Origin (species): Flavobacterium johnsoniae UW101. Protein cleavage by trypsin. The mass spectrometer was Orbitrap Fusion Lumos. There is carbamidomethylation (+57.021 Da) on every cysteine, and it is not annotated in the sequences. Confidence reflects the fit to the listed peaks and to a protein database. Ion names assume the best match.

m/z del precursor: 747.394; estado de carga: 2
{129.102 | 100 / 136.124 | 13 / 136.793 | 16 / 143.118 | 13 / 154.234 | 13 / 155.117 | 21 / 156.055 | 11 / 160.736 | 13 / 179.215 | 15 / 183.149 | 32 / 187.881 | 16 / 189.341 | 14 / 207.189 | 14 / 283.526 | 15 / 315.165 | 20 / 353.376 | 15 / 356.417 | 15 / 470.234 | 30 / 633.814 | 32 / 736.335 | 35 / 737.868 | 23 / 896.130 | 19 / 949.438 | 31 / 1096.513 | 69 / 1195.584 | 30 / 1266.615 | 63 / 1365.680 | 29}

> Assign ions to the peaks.
470.23 = y4 | 736.34 = y6 | 949.44 = y8 | 1096.51 = y9 | 1195.58 = y10 | 1266.62 = y11 | 633.81 = y11^2 | 1365.68 = y12 | 129.10 = y1-H2O | 315.17 = y3-H2O

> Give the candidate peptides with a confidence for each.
{"KVAVFNVHEHEGK": 0.99}

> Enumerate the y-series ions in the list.
y4, y6, y8, y9, y10, y11 and y12.

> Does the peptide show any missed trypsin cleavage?
After K1; 1 in total.

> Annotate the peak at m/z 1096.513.
Peak m/z 1096.513 -> y9: the last 9 residues (FNVHEHEGK), charge 1+.

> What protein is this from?
Membrane protein YfhO (Fjoh_2424, A5FH64), residues 678 to 690.